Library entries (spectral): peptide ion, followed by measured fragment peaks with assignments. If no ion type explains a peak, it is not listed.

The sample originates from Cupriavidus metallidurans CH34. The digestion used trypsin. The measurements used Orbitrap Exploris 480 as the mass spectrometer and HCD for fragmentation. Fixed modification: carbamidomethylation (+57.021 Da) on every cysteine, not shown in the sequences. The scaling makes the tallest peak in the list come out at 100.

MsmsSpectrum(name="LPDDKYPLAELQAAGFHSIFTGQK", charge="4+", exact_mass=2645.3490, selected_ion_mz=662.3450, mzs=np.array([183.149,185.092,201.087,211.144,213.087,242.150,282.181,314.172,328.114,332.193,411.226,415.211,433.243,459.244,561.295,580.305,596.809,597.313,619.269,623.333,632.329,687.352,687.850,688.347,693.386,732.359,752.901,780.422,817.423,900.453,917.482,977.500,1121.573,1142.576,1192.613,1263.649]), intensities=np.array([100,25,55,65,25,44,26,25,36,39,39,32,26,36,24,44,39,39,59,26,56,31,70,73,24,53,28,67,23,26,53,25,50,26,54,40]), label=["a2","int. PD-CO","int. AE","b2","int. PD","int. LQ","int. PLA","int. LAE","int. PDD","y3","int. PLAE","b7++","y4","y8++","y10++","y5","y11++","y11++ 13C","int. PDDKY","y12-H2O++","y12++","y13-H2O++","y13-NH3++","y13-NH3++ 13C","y6","b6","y14++","y7","y15++","y8-NH3","y8","b18++","y10","b10","y11","y12"])
Reliability: 99%

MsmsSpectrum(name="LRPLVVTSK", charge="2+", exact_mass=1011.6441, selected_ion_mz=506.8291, mzs=np.array([112.087,129.102,129.114,130.086,147.113,183.150,211.143,216.134,217.118,234.145,253.165,270.191,290.201,310.212,335.192,339.739,390.262,409.278,434.262,452.336,480.330,497.827,498.328,551.402,562.375,579.397,650.472,678.466,743.465,751.520,761.502,779.512,838.553,848.538,866.545]), intensities=np.array([5,94,6,52,83,7,15,26,6,91,69,28,5,18,44,6,8,7,13,5,29,10,12,34,5,100,43,79,27,31,24,37,29,10,19]), label=["immonium R-NH3","y1-H2O","immonium R","y1-NH3","y1","int. PL-CO","int. PL","y2-H2O","y2-NH3","y2","b2-NH3","b2","b5++","int. PLV","y3","b6++","b7++","int. PLVV","y4","a4","b4","parent-H2O++","parent-H2O++ 13C","a5","b5-NH3","b5","a6","b6","y7","a7","b7-H2O","b7","a8","b8-H2O","b8"])
Reliability: 99%